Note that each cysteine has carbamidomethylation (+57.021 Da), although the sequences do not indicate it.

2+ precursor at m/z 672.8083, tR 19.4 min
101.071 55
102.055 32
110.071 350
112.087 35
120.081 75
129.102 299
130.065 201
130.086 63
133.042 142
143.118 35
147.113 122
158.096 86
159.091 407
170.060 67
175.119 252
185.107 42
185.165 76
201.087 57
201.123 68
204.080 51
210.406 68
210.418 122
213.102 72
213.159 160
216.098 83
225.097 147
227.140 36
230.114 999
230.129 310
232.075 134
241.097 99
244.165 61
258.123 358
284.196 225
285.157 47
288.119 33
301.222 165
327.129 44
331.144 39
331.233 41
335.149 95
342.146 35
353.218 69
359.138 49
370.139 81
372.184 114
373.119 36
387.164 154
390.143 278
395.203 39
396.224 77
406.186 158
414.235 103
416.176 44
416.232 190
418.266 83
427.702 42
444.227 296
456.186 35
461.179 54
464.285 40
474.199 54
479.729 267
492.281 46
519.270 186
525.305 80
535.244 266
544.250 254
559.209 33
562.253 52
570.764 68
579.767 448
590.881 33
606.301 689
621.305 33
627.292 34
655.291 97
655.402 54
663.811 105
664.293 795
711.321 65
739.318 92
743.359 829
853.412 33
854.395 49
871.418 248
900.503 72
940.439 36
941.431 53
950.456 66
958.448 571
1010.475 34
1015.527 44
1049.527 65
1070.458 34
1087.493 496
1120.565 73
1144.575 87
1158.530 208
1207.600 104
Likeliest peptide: WAESQHSLACR
Certainty: 0.99
Next best: none
Mods: only the fixed ones
Formula: C56H85N19O18S
Calculated mass: 1343.6041 Da
Protein match: Coadhesin-like (LOC116295811, A0A6P8I3W4)
Residues whose order the peaks leave open: none
Ion assignments:
  175.12 y1
  335.15 y2
  406.19 y3
  519.27 y4
  606.30 y5
  743.36 y6
  372.18 y6++
  871.42 y7
  958.45 y8
  479.73 y8++
  1087.49 y9
  544.25 y9++
  1158.53 y10
  579.77 y10++
  258.12 b2
  387.16 b3
  474.20 b4
  739.32 b6
  1010.48 b9
  853.41 y7-H2O
  854.40 y7-NH3
  427.70 y7-NH3++
  940.44 y8-H2O
  941.43 y8-NH3
  1070.46 y9-NH3
  535.24 y9-H2O++
  570.76 y10-H2O++
  456.19 b4-H2O
  230.13 a2
  711.32 a6
  664.29 precursor-NH3++
  201.09 internal AE
  201.12 internal SL
  204.08 internal AC-CO
  216.10 internal SQ
  225.10 internal HS
  232.08 internal AC
  288.12 internal AES
  416.18 internal AESQ
  101.07 imm. Q
  102.06 imm. E
  110.07 imm. H
  112.09 imm. R-NH3
  133.04 imm. C(cam)
  159.09 imm. W

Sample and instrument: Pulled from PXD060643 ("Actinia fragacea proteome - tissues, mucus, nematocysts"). The sample analysed here came from Actinia fragacea. Sample details: material: nematocysts; extract: SDT buffer protein extract, trypsin digest. The protease used was trypsin. The experiment used Q Exactive HF as its mass spectrometer.